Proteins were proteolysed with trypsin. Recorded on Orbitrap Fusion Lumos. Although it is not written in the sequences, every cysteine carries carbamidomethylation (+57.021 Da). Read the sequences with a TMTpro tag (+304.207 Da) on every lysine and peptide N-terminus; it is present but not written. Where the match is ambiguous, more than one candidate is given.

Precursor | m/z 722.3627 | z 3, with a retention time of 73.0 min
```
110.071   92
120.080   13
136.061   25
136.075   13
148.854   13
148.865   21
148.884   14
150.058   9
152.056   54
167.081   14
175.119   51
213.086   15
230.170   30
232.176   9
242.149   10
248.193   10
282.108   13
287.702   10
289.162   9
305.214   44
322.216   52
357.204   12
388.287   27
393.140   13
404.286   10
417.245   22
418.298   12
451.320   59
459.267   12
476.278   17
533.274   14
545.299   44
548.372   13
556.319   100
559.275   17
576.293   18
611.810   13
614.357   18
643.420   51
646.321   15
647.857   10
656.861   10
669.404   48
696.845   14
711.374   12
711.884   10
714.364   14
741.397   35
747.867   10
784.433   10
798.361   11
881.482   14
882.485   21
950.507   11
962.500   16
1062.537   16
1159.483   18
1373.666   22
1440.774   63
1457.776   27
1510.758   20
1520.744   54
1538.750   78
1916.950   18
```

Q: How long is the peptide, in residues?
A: 16 residues.

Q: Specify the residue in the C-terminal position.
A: Methionine [M].

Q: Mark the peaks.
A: 110.071 -> imm(H), 150.058 -> y1, 287.702 -> b2++, 305.214 -> cleaved tag, 322.216 -> b3-H3PO4++, 418.298 -> b1, 576.293 -> b7++, 611.810 -> b8++, 643.420 -> b3-H3PO4, 646.321 -> b9-H2O++, 656.861 -> b10-H3PO4++, 696.845 -> b10-H2O++, 741.397 -> b3, 1440.774 -> b11-H3PO4, 1510.758 -> a11, 1520.744 -> b11-H2O, 1538.750 -> b11, 1916.950 -> b14

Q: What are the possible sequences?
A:
1) IRS[Phospho]PPSEASTQHLQVM | 99%

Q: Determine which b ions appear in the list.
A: b1, b2, b3, b7, b8, b11 and b14.

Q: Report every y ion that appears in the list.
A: y1.